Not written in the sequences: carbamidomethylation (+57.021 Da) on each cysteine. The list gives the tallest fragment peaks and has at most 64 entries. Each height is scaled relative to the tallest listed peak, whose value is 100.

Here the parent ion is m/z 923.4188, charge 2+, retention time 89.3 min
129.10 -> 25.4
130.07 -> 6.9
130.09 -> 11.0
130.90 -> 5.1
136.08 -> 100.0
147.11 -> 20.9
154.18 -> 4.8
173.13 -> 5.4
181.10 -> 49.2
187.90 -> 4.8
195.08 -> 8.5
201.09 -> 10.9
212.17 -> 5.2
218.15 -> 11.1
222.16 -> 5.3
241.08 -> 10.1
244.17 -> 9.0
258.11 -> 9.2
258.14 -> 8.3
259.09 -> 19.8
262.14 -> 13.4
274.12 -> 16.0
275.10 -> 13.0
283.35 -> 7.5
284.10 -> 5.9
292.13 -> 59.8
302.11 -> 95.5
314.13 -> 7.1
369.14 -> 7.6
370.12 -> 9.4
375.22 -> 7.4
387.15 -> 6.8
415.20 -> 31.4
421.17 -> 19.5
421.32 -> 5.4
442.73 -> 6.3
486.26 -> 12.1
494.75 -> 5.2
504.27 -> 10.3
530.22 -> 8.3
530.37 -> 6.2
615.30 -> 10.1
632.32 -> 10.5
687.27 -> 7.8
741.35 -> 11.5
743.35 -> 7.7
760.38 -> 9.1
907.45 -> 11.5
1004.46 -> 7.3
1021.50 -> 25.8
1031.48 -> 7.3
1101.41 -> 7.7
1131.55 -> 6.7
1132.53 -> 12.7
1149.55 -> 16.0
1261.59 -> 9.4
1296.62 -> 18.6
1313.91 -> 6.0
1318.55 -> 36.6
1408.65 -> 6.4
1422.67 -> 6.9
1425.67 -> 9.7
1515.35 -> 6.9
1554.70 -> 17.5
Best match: YQEEFQNFQQELDK
Estimated confidence: firm, 99%
Competing matches: nothing close
Modifications: none | Calculated mass: 1844.8217 Da | Share of listed intensity explained: 55% | Bond coverage: 12 of 13
Explained peaks: 129.10: y1-H2O, 130.09: y1-NH3, 136.08: imm Y, 147.11: y1, 241.08: int(EE-H2O), 258.11: int(QE), 259.09: int(EE), 262.14: y2, 274.12: b2-H2O, 275.10: b2-NH3, 292.13: b2, 369.14: int(QEE-H2O), 375.22: y3, 387.15: int(QEE), 421.17: b3, 486.26: y4-H2O, 504.27: y4, 615.30: y5-NH3, 632.32: y5, 743.35: y6-NH3, 760.38: y6, 907.45: y7, 1004.46: y8-NH3, 1021.50: y8, 1131.55: y9-H2O, 1132.53: y9-NH3, 1149.55: y9, 1296.62: y10, 1425.67: y11, 1554.70: y12

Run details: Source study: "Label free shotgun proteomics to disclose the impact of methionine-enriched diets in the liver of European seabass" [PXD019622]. The sample was prepared from Dicentrarchus labrax. Recorded for this sample: material: liver; time: 85 days of feeding. The sample was digested using trypsin. The measurements were made on Q Exactive.